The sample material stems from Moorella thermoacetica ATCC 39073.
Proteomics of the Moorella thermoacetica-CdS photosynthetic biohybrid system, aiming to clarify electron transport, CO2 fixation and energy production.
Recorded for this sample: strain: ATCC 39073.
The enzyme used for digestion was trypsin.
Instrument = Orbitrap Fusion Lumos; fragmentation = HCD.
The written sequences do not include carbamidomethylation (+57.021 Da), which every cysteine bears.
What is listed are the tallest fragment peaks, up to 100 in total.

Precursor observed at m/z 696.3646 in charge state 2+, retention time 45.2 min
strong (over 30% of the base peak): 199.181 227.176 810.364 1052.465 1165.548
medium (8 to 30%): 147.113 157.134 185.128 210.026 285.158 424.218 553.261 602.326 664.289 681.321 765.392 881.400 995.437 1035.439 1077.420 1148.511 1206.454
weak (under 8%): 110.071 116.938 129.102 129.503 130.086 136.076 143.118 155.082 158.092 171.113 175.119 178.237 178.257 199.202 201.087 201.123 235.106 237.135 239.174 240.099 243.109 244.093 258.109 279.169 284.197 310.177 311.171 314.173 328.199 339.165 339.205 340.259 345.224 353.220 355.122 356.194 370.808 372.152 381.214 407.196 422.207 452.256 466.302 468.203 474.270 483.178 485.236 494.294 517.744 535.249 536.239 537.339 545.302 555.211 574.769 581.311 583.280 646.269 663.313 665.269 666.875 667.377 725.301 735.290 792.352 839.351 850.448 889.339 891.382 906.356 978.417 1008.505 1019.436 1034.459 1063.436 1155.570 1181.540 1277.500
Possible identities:
#1 LLLGNAEQENYK (confidence 99%)
Modifications: none | Molecular formula: C61H98N16O21 | Theoretical neutral mass: 1390.7092 Da | Mass error: +3.9 ppm | Share of listed intensity explained: 70% | Cleavages seen: 10 of 11 | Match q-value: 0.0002 | Protein: Corrinoid/iron-sulfur protein small subunit (acsD, Q07341) | Taxon: Moorella thermoacetica | Specificity: one end was not made by the enzyme | Stretches of unproven order: none
Fragment ions:
* 129.102 = y1-H2O
* 130.086 = y1-NH3
* 136.076 = immonium Y
* 143.118 = internal LG-CO
* 147.113 = y1
* 171.113 = internal LG
* 199.181 = a2
* 201.087 = internal AE
* 227.176 = b2
* 240.099 = internal EQ-H2O
* 243.109 = internal GNA
* 244.093 = internal EN
* 258.109 = internal EQ
* 284.197 = internal LLG
* 285.158 = internal LGN
* 310.177 = y2
* 340.259 = b3
* 356.194 = internal LGNA
* 372.152 = internal QEN
* 407.196 = y3-NH3
* 424.218 = y3
* 494.294 = b5-NH3
* 535.249 = y4-H2O
* 536.239 = y4-NH3
* 553.261 = y4
* 574.769 = y10-NH3 2+
* 583.280 = y10 2+
* 663.313 = y5-H2O
* 664.289 = y5-NH3
* 681.321 = y5
* 792.352 = y6-H2O
* 810.364 = y6
* 881.400 = y7
* 978.417 = y8-NH3
* 995.437 = y8
* 1034.459 = y9-H2O
* 1035.439 = y9-NH3
* 1052.465 = y9
* 1148.511 = y10-NH3
* 1165.548 = y10